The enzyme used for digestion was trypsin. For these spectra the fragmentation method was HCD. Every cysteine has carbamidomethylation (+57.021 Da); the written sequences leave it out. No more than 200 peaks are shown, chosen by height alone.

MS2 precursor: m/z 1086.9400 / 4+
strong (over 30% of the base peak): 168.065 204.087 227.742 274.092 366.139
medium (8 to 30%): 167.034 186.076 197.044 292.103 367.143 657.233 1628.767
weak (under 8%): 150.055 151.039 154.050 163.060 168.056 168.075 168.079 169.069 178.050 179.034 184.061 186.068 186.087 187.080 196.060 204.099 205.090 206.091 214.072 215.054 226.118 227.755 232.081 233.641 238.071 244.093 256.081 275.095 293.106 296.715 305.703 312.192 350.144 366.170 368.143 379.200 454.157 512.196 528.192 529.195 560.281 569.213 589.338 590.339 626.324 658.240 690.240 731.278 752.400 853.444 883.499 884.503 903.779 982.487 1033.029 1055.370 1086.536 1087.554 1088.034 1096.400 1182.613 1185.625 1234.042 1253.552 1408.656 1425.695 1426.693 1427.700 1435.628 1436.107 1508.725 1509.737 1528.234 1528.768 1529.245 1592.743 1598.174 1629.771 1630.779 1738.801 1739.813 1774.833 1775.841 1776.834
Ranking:
1. N[Glycan:HexNAc6Hex6Fuc1NeuAc2]ESLETYPLTMK	0.90
Calculated monoisotopic mass: 4343.7277 Da
Error: +0.7 ppm
Bond coverage: 5 of 11
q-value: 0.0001
Measured neutral mass: 4343.731 Da
Residues the ladder does not order: N1-E2, S3-E5, P8-L9, T10-K12
Peaks accounted for:
- 168.065: oxonium HexNAc-2H2O
- 169.069: oxonium HexNAc-2H2O isotope
- 186.076: oxonium HexNAc-H2O
- 187.080: oxonium HexNAc-H2O isotope
- 204.087: oxonium HexNAc
- 205.090: oxonium HexNAc isotope
- 274.092: oxonium NeuAc-H2O
- 275.095: oxonium NeuAc-H2O isotope
- 292.103: oxonium NeuAc
- 293.106: oxonium NeuAc isotope
- 312.192: PLT internal
- 366.139: oxonium HexHexNAc
- 367.143: oxonium HexHexNAc isotope
- 368.143: oxonium HexHexNAc 2nd isotope
- 379.200: y3
- 512.196: oxonium HexHexNAcFuc
- 528.192: oxonium Hex2HexNAc
- 529.195: oxonium Hex2HexNAc isotope
- 589.338: y5
- 590.339: y5 isotope
- 657.233: oxonium HexHexNAcNeuAc
- 658.240: oxonium HexHexNAcNeuAc isotope
- 752.400: y6
- 853.444: y7
- 1182.613: y10
- 1425.695: Y0
- 1426.693: Y0 isotope
- 1427.700: Y0 2nd isotope
- 1628.767: Y1
- 1629.771: Y1 isotope
- 1630.779: Y1 2nd isotope
- 1774.833: Y1+Fuc
- 1775.841: Y1+Fuc isotope
- 1776.834: Y1+Fuc 2nd isotope